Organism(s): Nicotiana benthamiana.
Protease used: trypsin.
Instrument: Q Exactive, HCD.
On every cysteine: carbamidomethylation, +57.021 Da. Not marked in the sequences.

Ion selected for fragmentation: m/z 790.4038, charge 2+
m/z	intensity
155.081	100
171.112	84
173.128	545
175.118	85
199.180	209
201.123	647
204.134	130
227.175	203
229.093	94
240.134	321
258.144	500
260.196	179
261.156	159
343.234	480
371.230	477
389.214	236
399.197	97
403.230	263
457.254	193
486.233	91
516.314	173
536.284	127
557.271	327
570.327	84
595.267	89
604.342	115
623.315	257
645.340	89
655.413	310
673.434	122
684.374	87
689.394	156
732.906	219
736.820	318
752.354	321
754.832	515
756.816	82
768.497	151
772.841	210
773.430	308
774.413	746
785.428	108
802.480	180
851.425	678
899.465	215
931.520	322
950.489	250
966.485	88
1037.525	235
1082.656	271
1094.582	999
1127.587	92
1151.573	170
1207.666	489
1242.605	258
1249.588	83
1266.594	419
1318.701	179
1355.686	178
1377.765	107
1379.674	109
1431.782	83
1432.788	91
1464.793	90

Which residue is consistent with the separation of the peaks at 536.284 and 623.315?
A difference of 87.031 is observed; it matches serine (S), residue mass 87.032.

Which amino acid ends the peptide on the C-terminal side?
K, that is, lysine.

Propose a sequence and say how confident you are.
SLIDNSVVESFGAGGK, high

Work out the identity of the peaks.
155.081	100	n/a
171.112	84	n/a
173.128	545	a2
175.118	85	n/a
199.180	209	n/a
201.123	647	b2
204.134	130	y2
227.175	203	n/a
229.093	94	n/a
240.134	321	n/a
258.144	500	n/a
260.196	179	n/a
261.156	159	y3
343.234	480	n/a
371.230	477	n/a
389.214	236	y5
399.197	97	n/a
403.230	263	n/a
457.254	193	n/a
486.233	91	n/a
516.314	173	n/a
536.284	127	y6
557.271	327	n/a
570.327	84	n/a
595.267	89	n/a
604.342	115	n/a
623.315	257	y7
645.340	89	n/a
655.413	310	n/a
673.434	122	n/a
684.374	87	n/a
689.394	156	n/a
732.906	219	n/a
736.820	318	n/a
752.354	321	y8
754.832	515	n/a
756.816	82	n/a
768.497	151	n/a
772.841	210	n/a
773.430	308	n/a
774.413	746	n/a
785.428	108	n/a
802.480	180	n/a
851.425	678	y9
899.465	215	n/a
931.520	322	n/a
950.489	250	y10
966.485	88	n/a
1037.525	235	y11
1082.656	271	n/a
1094.582	999	n/a
1127.587	92	n/a
1151.573	170	y12
1207.666	489	n/a
1242.605	258	n/a
1249.588	83	n/a
1266.594	419	y13
1318.701	179	n/a
1355.686	178	n/a
1377.765	107	n/a
1379.674	109	y14
1431.782	83	n/a
1432.788	91	n/a
1464.793	90	n/a
Probably co-isolated: ISGLIYEETRGVLK, charge 2, m/z 789.45; its peaks: b3 258.144, y2 260.196, b4 371.230, y6 673.434, y7 802.480, y8 931.520, y9 1094.582, y10 1207.666, b12 1318.701, y12 1377.765, b13 1431.782